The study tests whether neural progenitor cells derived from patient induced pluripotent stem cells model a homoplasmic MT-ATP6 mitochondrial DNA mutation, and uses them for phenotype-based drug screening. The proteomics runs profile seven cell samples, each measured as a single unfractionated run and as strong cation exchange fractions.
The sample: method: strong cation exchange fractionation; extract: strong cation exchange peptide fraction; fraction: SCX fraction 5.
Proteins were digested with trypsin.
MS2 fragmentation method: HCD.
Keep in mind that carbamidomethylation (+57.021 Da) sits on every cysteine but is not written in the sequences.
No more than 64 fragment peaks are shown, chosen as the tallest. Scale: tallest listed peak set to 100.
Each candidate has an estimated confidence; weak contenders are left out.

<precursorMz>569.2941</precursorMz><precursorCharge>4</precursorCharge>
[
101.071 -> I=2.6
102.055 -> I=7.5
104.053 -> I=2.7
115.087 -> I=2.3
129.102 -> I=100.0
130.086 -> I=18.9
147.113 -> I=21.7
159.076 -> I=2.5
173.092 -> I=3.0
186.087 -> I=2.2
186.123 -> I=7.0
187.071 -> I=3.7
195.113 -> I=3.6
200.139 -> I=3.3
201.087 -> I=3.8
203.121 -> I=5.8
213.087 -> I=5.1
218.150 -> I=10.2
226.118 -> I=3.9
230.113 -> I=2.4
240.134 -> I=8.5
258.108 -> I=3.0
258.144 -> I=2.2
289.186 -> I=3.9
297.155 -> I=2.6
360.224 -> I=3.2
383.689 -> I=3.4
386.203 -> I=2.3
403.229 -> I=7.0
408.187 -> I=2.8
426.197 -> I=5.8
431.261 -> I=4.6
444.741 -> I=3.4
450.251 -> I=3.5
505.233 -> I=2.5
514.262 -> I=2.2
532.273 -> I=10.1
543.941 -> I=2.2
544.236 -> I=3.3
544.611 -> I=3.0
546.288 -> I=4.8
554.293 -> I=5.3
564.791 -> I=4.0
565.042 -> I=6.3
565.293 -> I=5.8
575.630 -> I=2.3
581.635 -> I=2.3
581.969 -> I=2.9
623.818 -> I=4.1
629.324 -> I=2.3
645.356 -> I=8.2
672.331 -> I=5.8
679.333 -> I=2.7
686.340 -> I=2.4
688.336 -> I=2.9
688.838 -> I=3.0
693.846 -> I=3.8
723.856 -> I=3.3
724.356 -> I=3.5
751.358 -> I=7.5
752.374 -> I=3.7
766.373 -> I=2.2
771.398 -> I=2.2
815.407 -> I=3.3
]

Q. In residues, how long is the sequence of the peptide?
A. It has 20 residues.

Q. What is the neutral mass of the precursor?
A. With 1.00728 as the proton mass, (m/z − 1.00728) × 4 = 2273.147 Da.

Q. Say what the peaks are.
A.
y1 +K	147.113
y2 +A	218.150
y3 +A	289.186
y5 +GG	403.229
y6 +E	532.273
y7 +L	645.356
y9++ +DK	444.741
y12++ +TQE	623.818
y13++ +E	688.336
b4	544.236
b5 +K	672.331
b6 +V	771.398
b6++	386.203
b7++ +K	450.251
b9++ +ET	565.293
b10++ +Q	629.324
b11++ +E	693.846
b12++ +D	751.358
b13++ +K	815.407
b13+++	543.941
b14+++ +L	581.635
b18+++	686.340
y1-H2O	129.102
y1-NH3	130.086
y2-H2O	200.139
y6-H2O	514.262
y13-H2O++	679.333
a1	102.055
precursor-H2O++++	564.791
precursor-NH3++++	565.042
internal EG-CO	159.076
internal GGA	186.087
internal EG	187.071
internal TQ	230.113
internal EK-H2O	240.134
internal QE	258.108
internal EK	258.144
Imm-Q	101.071
b14+++ 13C	581.969
y13++ 13C	688.838

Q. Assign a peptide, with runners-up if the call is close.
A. EREEKVKETQEDKLEGGAAK [high, 99%]